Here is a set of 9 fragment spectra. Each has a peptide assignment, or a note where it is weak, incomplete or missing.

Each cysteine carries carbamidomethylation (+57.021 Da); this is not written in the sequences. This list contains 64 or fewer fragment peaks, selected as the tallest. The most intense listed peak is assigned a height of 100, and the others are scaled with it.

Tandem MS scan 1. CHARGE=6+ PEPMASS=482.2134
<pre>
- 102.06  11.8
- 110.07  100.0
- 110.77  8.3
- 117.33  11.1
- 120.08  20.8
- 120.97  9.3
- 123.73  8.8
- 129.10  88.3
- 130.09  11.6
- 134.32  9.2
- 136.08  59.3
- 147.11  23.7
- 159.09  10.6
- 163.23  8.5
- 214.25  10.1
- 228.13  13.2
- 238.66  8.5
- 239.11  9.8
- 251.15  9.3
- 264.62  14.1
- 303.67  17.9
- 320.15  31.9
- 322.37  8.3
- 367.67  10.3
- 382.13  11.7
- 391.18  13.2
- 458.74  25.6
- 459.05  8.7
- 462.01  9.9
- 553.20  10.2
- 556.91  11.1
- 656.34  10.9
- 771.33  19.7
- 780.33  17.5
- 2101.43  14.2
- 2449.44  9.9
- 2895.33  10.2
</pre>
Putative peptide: no reliable match

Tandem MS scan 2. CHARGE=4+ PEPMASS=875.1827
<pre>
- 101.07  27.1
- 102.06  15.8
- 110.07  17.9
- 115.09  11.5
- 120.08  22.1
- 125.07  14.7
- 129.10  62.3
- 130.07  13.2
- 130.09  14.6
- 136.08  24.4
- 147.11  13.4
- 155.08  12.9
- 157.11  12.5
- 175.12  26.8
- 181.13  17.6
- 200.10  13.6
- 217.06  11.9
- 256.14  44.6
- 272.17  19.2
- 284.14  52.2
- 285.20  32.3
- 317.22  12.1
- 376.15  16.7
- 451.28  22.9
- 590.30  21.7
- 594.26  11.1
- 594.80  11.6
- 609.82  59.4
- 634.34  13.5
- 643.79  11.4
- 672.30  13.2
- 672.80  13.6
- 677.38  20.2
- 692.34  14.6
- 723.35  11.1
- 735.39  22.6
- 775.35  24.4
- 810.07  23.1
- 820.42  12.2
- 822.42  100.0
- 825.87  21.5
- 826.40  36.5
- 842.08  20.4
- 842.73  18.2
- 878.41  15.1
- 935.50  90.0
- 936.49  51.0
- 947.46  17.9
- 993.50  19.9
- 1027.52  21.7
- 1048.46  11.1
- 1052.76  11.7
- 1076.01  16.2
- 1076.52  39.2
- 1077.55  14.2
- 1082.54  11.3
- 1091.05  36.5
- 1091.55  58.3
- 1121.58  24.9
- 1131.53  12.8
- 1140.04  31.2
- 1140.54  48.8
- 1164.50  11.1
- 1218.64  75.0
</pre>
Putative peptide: unidentified

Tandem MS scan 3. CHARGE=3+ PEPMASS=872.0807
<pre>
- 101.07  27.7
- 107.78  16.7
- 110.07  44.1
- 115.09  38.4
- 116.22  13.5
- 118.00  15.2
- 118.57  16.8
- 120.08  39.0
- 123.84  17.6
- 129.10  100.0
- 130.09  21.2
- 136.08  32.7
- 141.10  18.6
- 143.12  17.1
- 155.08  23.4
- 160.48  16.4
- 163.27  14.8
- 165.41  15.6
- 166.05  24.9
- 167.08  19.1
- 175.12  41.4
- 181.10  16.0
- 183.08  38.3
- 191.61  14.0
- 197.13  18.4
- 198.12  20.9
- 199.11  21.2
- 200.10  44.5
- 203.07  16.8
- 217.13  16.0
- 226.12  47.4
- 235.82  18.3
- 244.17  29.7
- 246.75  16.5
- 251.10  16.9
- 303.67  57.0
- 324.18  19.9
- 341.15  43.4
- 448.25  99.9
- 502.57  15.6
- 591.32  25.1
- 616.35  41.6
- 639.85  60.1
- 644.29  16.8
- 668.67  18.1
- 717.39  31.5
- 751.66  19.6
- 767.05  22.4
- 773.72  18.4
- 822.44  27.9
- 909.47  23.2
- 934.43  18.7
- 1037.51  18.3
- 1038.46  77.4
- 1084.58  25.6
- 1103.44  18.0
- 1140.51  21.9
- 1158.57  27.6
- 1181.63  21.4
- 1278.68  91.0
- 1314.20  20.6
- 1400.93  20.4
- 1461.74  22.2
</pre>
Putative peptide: no confident match

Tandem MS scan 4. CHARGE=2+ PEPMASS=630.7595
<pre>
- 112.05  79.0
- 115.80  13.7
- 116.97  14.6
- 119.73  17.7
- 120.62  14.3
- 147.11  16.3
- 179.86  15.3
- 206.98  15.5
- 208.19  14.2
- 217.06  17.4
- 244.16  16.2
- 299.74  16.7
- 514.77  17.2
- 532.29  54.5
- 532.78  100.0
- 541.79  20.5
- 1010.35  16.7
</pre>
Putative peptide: unassigned

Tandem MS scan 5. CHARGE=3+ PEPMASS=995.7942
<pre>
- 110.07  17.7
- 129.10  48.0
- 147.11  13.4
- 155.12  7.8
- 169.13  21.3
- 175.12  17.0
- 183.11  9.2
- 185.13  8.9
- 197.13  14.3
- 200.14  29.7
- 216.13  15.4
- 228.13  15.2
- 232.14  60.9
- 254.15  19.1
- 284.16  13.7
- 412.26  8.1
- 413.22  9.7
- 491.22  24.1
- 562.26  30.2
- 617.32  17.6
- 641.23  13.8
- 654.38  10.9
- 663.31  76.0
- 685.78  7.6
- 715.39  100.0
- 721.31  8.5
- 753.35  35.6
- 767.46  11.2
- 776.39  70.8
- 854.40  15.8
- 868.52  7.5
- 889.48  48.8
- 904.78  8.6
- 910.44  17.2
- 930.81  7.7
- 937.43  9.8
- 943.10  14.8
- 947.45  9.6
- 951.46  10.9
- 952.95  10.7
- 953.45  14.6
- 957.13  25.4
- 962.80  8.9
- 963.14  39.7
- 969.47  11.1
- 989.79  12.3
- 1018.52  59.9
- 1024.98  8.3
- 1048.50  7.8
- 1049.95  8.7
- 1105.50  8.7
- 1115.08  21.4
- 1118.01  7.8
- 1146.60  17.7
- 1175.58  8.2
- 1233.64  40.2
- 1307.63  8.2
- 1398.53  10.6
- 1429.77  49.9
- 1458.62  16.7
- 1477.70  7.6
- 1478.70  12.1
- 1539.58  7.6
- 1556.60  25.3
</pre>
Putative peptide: unassigned

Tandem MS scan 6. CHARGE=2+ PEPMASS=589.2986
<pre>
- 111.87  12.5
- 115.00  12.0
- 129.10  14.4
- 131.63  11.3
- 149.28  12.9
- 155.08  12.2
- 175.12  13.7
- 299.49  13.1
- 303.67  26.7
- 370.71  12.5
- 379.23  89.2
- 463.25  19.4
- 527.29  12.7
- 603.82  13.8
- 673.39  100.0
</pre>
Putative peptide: not identified

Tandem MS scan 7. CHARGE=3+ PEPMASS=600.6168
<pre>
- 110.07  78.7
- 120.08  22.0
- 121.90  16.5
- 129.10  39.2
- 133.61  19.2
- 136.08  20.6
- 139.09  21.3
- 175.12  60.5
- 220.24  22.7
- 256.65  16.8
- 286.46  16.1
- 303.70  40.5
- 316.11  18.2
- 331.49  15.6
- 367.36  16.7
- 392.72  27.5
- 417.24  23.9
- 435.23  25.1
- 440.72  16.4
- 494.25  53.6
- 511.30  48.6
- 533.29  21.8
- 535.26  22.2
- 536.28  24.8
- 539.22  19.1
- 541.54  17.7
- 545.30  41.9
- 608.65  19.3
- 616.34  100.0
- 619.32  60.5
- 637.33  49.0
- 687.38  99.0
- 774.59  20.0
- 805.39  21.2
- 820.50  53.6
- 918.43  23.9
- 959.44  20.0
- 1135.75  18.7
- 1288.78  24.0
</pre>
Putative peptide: [+42.0106]-AALHTTPDS[+79.9663]PAAQLER (fairly confident, 95%); or [+42.0106]-AALHTT[+79.9663]PDSPAAQLER (doubtful, 5%)
Same sequence; the site is what is uncertain.
Peak annotations, assuming the first: 110.07 [Imm-H], 175.12 [y1+], 392.72 [y7++], 417.24 [y3+], 435.23 [b4+], 536.28 [b5+], 545.30 [y4+], 616.34 [y5+], 619.32 [b6-H2O+], 637.33 [b6+], 687.38 [y6+], 918.43 [b9-H3PO4+]

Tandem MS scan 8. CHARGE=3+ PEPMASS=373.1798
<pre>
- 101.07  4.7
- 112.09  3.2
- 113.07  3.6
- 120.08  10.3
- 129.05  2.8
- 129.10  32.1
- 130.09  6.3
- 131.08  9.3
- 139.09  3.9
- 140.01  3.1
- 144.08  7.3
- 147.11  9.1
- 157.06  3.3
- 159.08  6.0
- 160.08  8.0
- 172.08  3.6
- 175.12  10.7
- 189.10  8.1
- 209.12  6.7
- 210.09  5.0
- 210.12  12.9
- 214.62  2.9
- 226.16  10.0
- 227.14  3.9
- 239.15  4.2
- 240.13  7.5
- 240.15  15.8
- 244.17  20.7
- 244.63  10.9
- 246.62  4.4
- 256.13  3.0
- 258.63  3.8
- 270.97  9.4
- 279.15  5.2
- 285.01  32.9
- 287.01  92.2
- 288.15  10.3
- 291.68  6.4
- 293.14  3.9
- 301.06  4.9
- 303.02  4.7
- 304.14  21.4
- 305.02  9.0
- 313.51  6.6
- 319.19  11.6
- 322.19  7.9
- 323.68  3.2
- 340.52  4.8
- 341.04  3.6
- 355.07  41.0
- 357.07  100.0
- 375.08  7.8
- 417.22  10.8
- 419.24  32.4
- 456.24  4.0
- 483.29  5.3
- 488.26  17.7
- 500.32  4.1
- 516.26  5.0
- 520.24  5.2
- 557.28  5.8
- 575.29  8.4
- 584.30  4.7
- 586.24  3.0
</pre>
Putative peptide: no reliable match

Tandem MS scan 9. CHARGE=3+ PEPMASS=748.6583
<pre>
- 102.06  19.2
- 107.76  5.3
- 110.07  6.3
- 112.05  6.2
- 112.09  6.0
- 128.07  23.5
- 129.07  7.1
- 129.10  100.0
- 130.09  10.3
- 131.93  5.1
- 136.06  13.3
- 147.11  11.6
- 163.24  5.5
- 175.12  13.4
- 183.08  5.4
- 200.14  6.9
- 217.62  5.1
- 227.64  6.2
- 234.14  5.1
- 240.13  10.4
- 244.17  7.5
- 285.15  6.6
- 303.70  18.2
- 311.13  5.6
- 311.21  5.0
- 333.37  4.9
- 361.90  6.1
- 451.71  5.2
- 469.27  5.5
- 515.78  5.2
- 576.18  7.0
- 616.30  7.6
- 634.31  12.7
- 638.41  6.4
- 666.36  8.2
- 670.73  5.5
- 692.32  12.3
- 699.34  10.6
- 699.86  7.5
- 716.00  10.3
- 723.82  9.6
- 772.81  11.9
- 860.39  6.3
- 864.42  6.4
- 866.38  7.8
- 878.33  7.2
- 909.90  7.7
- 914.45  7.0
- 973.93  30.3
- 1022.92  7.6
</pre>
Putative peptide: unassigned

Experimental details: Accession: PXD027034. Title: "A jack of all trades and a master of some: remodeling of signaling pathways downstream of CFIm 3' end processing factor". Sampled organism(s): Homo sapiens. The mass spectrometer used for acquisition was Q Exactive HF.